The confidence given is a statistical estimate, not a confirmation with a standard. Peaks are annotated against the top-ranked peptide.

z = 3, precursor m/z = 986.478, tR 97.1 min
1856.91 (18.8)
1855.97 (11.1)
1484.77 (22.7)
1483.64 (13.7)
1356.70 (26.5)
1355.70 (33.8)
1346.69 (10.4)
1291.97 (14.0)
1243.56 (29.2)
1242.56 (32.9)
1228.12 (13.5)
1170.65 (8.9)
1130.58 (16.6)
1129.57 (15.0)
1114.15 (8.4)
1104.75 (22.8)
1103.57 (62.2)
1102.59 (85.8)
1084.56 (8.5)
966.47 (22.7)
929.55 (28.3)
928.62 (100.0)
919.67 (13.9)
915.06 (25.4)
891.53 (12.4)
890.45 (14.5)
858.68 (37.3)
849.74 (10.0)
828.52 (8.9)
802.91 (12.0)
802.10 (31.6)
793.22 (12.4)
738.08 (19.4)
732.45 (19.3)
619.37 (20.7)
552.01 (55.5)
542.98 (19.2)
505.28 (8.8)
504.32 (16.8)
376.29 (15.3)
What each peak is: 376.29 y1; 504.32 y2; 619.37 y3; 732.45 y4; 890.45 y6; 1102.59 y8; 552.01 y8²⁺; 738.08 y11²⁺; 802.10 y12²⁺; 858.68 y13²⁺; 915.06 y14²⁺; 966.47 b8; 1129.57 b9; 1242.56 b10; 1355.70 b11; 1483.64 b12; 1855.97 b15; 928.62 b15²⁺; 1291.97 b22²⁺; 1084.56 y8-H2O; 919.67 b15-H2O²⁺; 1103.57 y8 iso1; 1243.56 b10 iso1; 1356.70 b11 iso1
Candidate sequences:
1) SYIDRDSEYLLQENEPDGTLDQK(tmt) (99%)
Elemental formula: C124[13C]4H198N31[15N]O48 | Theoretical neutral mass: 2956.4141 Da | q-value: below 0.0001 | Observed mass: 2956.412 Da | Order taken from the database: S1-E8, E13-E15, P16-D17, G18-T19

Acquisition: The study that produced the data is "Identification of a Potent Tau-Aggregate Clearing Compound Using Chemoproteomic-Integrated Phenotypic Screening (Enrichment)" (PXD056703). Taxon: Homo sapiens. The sample: strain: SH-SY5Y; material: cell lysate; extract: streptavidin enrichment of probe-labelled proteins. Protein cleavage by trypsin. Mass spectrometer Orbitrap Fusion Lumos, fragmentation CID. Fragment masses are of low resolution, good to about 0.5 m/z.